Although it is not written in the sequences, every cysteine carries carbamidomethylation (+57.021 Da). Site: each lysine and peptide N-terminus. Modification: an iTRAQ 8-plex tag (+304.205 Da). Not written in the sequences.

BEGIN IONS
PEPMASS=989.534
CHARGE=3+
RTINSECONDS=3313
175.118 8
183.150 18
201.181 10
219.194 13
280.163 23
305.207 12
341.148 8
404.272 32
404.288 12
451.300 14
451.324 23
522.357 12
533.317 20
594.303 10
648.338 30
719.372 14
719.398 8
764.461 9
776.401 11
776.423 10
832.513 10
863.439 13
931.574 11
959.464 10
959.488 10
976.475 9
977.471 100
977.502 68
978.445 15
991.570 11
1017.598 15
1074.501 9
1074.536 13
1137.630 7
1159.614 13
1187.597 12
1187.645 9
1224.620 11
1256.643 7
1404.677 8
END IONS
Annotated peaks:
451.32 → y(1)
522.36 → y(2)
764.46 → y(4)
1137.63 → y(7)
404.29 → b(1)
533.32 → b(2)
648.34 → b(3)
719.40 → b(4)
776.40 → b(5)
863.44 → b(6)
977.47 → b(7)
1074.54 → b(8)
959.46 → b(7)-H2O
1256.64 → b(10)-H2O
341.15 → PEN internal
Possible peptides: {"VEN[+0.9840]AGSNPISEILLSFPENQAK": "95%"}
PTMs: deamidation on N3
Theoretical neutral mass: 2965.5858 Da
Backbone bonds with an ion: 12 of 21
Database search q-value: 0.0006
Neutral mass: 2965.580 Da

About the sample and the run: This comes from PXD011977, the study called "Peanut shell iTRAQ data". Taxon: Arachis hypogaea. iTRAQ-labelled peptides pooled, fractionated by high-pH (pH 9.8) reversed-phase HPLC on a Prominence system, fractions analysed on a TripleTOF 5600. Recorded for this sample: run type: fraction series; material: shell; extract: high-pH reversed-phase peptide fraction; itraq channels: mixed treatment conditions. Protein cleavage by trypsin. Instrument = TripleTOF 5600.